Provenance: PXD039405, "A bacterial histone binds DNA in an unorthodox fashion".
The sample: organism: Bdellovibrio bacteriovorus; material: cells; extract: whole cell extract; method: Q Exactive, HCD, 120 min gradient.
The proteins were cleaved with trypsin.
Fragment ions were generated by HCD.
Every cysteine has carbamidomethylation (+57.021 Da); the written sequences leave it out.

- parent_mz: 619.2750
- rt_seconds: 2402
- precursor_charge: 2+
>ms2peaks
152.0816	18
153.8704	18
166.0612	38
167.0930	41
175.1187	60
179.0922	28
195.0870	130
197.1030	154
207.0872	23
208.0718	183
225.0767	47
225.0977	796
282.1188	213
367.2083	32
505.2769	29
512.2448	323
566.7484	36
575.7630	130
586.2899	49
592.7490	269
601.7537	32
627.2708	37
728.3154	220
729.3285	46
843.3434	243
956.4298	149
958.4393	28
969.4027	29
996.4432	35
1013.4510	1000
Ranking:
- SHGIDTDSSYR (0.99)
Calculated monoisotopic mass: 1236.5371 Da; Share of listed intensity explained: 80%; Cleavages seen: 8 of 10; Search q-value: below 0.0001; Protein match: Phenylalanine--tRNA ligase beta subunit (pheT, Q6MMJ1); Taxon: Bdellovibrio bacteriovorus; Order taken from the database: S8-Y10
Interpreted peaks: 167.0930 internal HG-28 | 175.1187 y(1) | 195.0870 internal HG | 197.1030 a(2) | 207.0872 b(2)-18 | 225.0977 b(2) | 282.1188 b(3) | 512.2448 y(4) | 566.7484 y(10)-18^2 | 575.7630 y(10)^2 | 627.2708 y(5) | 728.3154 y(6) | 843.3434 y(7) | 956.4298 y(8) | 1013.4510 y(9)